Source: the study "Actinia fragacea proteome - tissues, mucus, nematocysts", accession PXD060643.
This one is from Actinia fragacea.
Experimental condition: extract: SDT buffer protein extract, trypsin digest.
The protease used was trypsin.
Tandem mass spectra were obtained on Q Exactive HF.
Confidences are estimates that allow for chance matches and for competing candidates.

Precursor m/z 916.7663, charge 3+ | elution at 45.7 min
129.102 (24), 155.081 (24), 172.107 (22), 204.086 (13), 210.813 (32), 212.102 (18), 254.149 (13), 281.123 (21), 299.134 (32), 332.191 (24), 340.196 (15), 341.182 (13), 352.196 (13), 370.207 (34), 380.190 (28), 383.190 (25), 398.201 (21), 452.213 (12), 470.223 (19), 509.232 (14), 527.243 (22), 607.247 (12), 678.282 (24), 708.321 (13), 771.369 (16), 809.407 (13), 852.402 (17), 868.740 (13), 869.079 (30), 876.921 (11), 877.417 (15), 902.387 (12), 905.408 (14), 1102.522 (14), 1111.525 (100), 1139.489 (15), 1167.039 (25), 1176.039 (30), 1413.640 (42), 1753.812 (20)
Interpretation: SGPGVEPSGVEPNKPTYFNIAC(cam)DGAGK - 0.90
Modifications: carbamidomethylation on C22
Elemental formula: C119H182N32O41S
Calculated mass: 2747.2861 Da
Mass error: -3.3 ppm
Explained intensity: 74%
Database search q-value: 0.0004
Peptide ends: one end was not made by the enzyme
Peak assignments: 129.102 y1-H2O, 155.081 internal GP, 212.102 internal PN, 254.149 internal PGV, 281.123 b4-H2O, 299.134 b4, 332.191 y4, 340.196 internal PNK, 341.182 internal PSGV, 370.207 a5, 380.190 b5-H2O, 383.190 internal PGVE, 398.201 b5, 470.223 internal PSGVE, 509.232 b6-H2O, 527.243 b6, 607.247 y6, 678.282 y7, 771.369 y14²⁺, 876.921 y16²⁺, 877.417 y16²⁺ isotope, 905.408 y9, 1102.522 y21-H2O²⁺, 1111.525 y21²⁺, 1167.039 y22-H2O²⁺, 1176.039 y22²⁺, 1413.640 y13